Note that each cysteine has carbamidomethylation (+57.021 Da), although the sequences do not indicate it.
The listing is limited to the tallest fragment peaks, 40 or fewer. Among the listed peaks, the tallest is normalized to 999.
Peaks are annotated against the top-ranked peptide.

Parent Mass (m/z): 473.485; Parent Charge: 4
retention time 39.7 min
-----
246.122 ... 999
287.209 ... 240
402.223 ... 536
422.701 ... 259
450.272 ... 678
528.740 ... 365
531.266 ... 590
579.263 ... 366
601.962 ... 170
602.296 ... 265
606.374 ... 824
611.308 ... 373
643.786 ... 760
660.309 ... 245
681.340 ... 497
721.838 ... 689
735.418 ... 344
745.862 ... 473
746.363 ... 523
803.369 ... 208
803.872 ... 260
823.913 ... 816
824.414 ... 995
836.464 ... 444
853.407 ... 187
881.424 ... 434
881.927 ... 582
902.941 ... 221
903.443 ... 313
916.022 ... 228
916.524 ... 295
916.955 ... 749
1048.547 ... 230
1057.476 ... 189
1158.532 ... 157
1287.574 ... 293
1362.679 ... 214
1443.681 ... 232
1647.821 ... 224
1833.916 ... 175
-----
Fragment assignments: 246.122: z2; 402.223: z3; 531.266: z4; 660.309: z5; 422.701: z7^2+; 528.740: z9^2+; 579.263: z10^2+; 643.786: z11^2+; 721.838: z12^2+; 803.369: z13^2+; 601.962: z15^3+; 287.209: c3; 450.272: c4; 606.374: c5; 735.418: c6; 836.464: c7; 1048.547: c9; 681.340: c12^2+; 745.862: c13^2+; 823.913: c14^2+; 881.424: c15^2+; 1057.476: z9+H; 1158.532: z10+H; 1287.574: z11+H; 1443.681: z12+H; 602.296: z15^3+ iso1; 746.363: c13^2+ iso1; 803.872: z13^2+ iso1; 824.414: c14^2+ iso1; 881.927: c15^2+ iso1
Top candidate: AVVYRETDPSPEERDK (high, 99%)
Mods: none
Chemical formula: C80H127N23O30
Monoisotopic mass: 1889.9119 Da
Explained intensity: 82%
Bonds covered: 12 of 15
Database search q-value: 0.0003
Protein match: Band 4.1-like protein 1 (Epb41l1, Q9Z2H5)
Organism: Mus musculus
Neutral mass: 1889.911 Da

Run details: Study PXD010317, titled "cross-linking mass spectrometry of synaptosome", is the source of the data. The sample is from Mus musculus. Conditions of this sample: run type: fraction series; strain: C57BL/6; material: cerebellum; extract: synaptosome fraction; treatment: DSSO cross-linking; fraction: SCX fraction 18. Cleavage enzyme: trypsin. Instrument and fragmentation method: LTQ Orbitrap Elite, ETD.